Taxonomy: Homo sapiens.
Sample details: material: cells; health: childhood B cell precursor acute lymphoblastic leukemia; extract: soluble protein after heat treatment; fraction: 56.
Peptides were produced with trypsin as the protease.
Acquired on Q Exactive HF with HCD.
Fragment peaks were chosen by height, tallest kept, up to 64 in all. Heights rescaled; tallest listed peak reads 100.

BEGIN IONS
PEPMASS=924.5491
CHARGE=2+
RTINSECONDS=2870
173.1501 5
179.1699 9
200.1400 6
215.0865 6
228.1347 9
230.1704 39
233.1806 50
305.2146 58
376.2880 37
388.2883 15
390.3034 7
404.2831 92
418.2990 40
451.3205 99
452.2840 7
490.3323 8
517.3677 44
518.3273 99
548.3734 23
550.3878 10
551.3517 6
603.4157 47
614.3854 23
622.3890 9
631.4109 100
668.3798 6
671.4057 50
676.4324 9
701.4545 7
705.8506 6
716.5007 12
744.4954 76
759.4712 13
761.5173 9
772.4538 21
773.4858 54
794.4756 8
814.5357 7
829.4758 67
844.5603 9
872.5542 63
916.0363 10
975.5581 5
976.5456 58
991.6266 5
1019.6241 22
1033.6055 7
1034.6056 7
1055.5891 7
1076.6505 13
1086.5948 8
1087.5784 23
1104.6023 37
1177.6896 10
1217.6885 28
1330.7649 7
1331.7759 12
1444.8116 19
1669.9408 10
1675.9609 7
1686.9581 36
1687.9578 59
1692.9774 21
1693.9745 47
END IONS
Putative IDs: {"[TMTpro]-VNIIQFGTGYK[TMTpro]": 0.99}
Modifications: a TMTpro tag on the N-terminus and a TMTpro tag on K11
Elemental formula: C74[13C]14H140N16[15N]4O22
Bonds covered: 10 of 10
Protein: Protein mono-ADP-ribosyltransferase PARP4 (PARP4, Q9UKK3)
Position in protein: 912-922
Observed mass: 1847.084 Da
Order taken from the database: none
Marked peaks: 451.3205 = y1, 614.3854 = y2, 671.4057 = y3, 772.4538 = y4, 829.4758 = y5, 976.5456 = y6, 1104.6023 = y7, 1217.6885 = y8, 1330.7649 = y9, 1444.8116 = y10, 404.2831 = b1, 518.3273 = b2, 631.4109 = b3, 744.4954 = b4, 872.5542 = b5, 1019.6241 = b6, 1076.6505 = b7, 1177.6896 = b8, 1086.5948 = y7-H2O, 1087.5784 = y7-NH3, 376.2880 = a1, 490.3323 = a2, 603.4157 = a3, 716.5007 = a4, 844.5603 = a5, 991.6266 = a6, 916.0363 = p-NH3++, 200.1400 = internal NI-CO, 228.1347 = internal NI, 305.2146 = cleaved tag